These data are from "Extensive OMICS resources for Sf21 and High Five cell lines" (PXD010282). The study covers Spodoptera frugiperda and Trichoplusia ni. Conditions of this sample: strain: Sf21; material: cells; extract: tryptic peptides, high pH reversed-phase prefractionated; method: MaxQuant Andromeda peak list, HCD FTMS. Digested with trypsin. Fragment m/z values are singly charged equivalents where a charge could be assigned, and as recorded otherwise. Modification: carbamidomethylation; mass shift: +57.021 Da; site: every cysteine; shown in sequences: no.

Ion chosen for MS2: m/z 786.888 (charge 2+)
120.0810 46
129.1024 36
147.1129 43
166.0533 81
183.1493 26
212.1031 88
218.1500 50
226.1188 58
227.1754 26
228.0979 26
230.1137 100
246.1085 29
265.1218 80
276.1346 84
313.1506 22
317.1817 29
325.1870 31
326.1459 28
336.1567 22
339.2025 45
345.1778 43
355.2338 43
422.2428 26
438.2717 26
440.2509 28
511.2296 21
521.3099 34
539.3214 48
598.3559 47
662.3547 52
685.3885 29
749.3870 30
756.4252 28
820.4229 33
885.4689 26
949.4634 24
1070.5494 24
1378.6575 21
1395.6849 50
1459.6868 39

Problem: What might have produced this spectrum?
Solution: IPNNGQEASPSM[Oxidation]IAK, 0.99

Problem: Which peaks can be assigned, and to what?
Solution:
147.1129  y1
218.1500  y2
662.3547  y6
749.3870  y7
820.4229  y8
949.4634  y9
1459.6868  y14
325.1870  b3
129.1024  y1-H2O
598.3559  y6-CH4SO
685.3885  y7-CH4SO
756.4252  y8-CH4SO
885.4689  y9-CH4SO
1070.5494  y11-CH4SO
1395.6849  y14-CH4SO
183.1493  a2
326.1459  PNN internal
511.2296  PNNGQ internal

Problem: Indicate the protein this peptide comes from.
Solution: gamma-glutamylcyclotransferase (LOC118275073, A0A9R0EPE5, Spodoptera frugiperda), residues 159 to 173.

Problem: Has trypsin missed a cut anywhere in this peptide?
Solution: It has none.